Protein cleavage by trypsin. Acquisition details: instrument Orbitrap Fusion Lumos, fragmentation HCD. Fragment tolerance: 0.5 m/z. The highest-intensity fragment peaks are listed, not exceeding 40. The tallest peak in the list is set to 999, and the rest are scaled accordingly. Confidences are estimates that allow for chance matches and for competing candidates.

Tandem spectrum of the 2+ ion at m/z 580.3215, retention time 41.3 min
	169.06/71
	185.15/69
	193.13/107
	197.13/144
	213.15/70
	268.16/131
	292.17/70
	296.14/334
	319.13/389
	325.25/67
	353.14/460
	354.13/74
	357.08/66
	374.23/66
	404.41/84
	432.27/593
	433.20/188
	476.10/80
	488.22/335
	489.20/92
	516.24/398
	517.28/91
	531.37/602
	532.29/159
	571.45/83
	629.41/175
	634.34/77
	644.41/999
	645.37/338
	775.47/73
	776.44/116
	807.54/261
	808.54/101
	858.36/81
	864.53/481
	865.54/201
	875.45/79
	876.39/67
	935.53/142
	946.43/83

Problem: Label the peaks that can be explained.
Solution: {"y6": 644.41, "y5": 531.37, "y4": 432.27, "y8": 864.53, "b4": 353.14, "b5": 516.24, "y3": 319.13, "y6 iso1": 645.37, "b3": 296.14, "y7": 807.54, "y8 iso1": 865.54, "y4 iso1": 433.20, "b6": 629.41, "y5 iso1": 532.29, "a2": 197.13, "y9": 935.53, "a3": 268.16, "y7 iso1": 808.54, "b5 iso1": 517.28, "y7²⁺": 404.41, "prec-H2O²⁺": 571.45, "b4 iso1": 354.13, "a4": 325.25}

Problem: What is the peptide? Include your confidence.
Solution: [Gln->pyro-Glu]-QLAGYLVLGDK (99%)